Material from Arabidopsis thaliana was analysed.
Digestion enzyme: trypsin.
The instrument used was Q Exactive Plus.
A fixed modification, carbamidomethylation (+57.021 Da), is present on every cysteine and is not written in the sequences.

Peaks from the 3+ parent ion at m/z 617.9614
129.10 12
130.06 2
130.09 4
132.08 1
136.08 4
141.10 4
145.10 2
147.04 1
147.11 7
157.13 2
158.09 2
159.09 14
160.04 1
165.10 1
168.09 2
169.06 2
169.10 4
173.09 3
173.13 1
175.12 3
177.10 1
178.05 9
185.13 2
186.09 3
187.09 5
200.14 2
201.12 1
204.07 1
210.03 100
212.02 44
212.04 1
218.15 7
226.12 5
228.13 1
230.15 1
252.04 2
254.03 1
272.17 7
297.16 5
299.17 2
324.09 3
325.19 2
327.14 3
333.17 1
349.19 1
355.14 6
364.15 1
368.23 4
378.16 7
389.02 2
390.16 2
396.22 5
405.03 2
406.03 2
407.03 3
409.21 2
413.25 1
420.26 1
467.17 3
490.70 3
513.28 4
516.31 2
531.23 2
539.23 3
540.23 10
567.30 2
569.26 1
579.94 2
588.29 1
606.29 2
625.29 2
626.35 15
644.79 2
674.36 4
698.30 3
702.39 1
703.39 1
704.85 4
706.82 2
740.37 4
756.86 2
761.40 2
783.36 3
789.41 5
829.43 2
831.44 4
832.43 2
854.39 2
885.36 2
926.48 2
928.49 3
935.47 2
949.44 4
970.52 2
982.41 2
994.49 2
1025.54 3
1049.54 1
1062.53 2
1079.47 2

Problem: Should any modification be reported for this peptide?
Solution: No, none to report.

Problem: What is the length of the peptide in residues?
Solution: Residue count: 17.

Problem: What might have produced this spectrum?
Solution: EGWASSTYTKDPPVDAK
Est. probability: 99%
Also possible: n/a

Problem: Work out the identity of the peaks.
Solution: y(6) at 626.35, Imm-W at 159.09, y(1)-H2O at 129.10, y(1) at 147.11, y(2) at 218.15, b(3)-H2O at 355.14, y(13)^2 at 704.85, y(14)^2 at 740.37, y(1)-NH3 at 130.09, Imm-Y at 136.08, y(9) at 970.52, y(2)-H2O at 200.14, b(2)-H2O at 169.06, y(10)^2 at 567.30, y(2)-NH3 at 201.12, y(3) at 333.17

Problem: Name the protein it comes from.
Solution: Elongation factor family protein (EMB2785, F4IPW5), residues 226 to 242 (not unique: other genes encoding it, 2).

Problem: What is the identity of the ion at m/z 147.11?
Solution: m/z 147.11 is identified as y(1), representing the last residue (K), charge 1+.